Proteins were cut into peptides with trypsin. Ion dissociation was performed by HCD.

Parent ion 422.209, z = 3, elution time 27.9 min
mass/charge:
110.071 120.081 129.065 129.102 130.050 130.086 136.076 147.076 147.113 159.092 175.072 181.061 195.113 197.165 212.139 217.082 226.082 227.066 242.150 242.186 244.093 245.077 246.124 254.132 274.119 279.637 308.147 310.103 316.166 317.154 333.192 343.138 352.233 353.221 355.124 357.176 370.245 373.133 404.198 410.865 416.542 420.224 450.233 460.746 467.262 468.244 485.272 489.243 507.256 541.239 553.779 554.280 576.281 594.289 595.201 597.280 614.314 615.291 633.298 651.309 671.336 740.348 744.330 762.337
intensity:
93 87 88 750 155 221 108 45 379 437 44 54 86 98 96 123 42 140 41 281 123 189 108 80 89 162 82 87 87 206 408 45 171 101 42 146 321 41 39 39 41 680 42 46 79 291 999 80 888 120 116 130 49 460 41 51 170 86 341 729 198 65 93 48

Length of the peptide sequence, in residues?
11 residues in total.

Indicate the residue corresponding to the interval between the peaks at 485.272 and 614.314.
The gap amounts to 129.042; the matching residue is glutamate (E) at residue mass 129.043.

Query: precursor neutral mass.
Computed: 1263.605 Da. Method: (m/z − 1.00728) × 3.

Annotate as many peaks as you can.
{"147.113": "y1", "333.192": "y2", "420.224": "y3", "507.256": "y4", "254.132": "y4 2+", "594.289": "y5", "651.309": "y6", "242.186": "b2", "370.245": "b3", "485.272": "b4", "614.314": "b5", "671.336": "b6", "129.102": "y1-H2O", "130.086": "y1-NH3", "316.166": "y2-NH3", "489.243": "y4-H2O", "576.281": "y5-H2O", "633.298": "y6-H2O", "317.154": "y6-H2O 2+", "762.337": "y7-H2O", "352.233": "b3-H2O", "353.221": "b3-NH3", "467.262": "b4-H2O", "468.244": "b4-NH3", "147.076": "int. SS-CO", "175.072": "int. SS", "217.082": "int. DE-CO", "227.066": "int. DE-H2O", "242.150": "int. LQ", "244.093": "int. QD", "245.077": "int. DE", "246.124": "int. SW-CO", "274.119": "int. SW", "355.124": "int. QDE-H2O", "357.176": "int. LQD", "373.133": "int. QDE", "159.092": "imm(W)"}

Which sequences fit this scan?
{"KLQDEGSSSWK": 0.99}